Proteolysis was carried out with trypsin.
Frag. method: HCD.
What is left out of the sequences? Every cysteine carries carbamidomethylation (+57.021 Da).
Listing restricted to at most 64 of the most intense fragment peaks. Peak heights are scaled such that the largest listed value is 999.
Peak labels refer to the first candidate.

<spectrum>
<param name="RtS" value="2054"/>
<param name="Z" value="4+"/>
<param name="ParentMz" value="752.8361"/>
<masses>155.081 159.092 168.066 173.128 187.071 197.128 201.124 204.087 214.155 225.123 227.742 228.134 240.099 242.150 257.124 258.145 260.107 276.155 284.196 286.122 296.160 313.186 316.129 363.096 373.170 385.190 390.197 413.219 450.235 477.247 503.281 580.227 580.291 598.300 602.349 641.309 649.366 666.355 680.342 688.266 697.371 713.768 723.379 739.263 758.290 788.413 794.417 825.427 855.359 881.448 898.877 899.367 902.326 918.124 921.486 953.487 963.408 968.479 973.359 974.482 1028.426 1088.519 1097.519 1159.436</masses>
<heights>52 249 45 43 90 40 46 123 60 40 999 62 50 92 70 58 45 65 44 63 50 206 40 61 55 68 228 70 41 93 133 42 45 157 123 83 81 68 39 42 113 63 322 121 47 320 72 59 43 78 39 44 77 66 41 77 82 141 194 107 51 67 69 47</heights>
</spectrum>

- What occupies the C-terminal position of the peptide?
  Lysine, symbol K.

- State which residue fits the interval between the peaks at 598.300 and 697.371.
  Between the peaks lies a gap of 99.071, matching valine (V), for which the residue mass is 99.068.

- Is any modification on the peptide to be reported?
  No, none to report.

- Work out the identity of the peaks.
  276.155 = y2+ +EK; 390.197 = y3+ +N; 503.281 = y4+ +I; 602.349 = y5+ +V; 788.413 = y7+ +GE; 974.482 = y9+ +GE; 1088.519 = y10+ +N; 855.359 = y15++; 898.877 = y16++ +S; 1028.426 = y18++ +MQ; 242.150 = b2+ +QL; 313.186 = b3+ +A; 598.300 = b6+ +PGM; 697.371 = b7+ +V; 825.427 = b8+ +Q; 953.487 = b9+ +Q; 258.145 = y2-H2O+; 373.170 = y3-NH3+; 225.123 = b2-NH3+; 296.160 = b3-NH3+; 450.235 = b5-NH3+; 580.291 = b6-H2O+; 680.342 = b7-NH3+; 214.155 = a2+; 286.122 = int(PGM); 363.096 = int(CSD); 385.190 = int(PGMV); 641.309 = int(PGMVQQ)

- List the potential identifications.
    QLAPGMVQQMQSVCSDCNGEGEVINEK: firm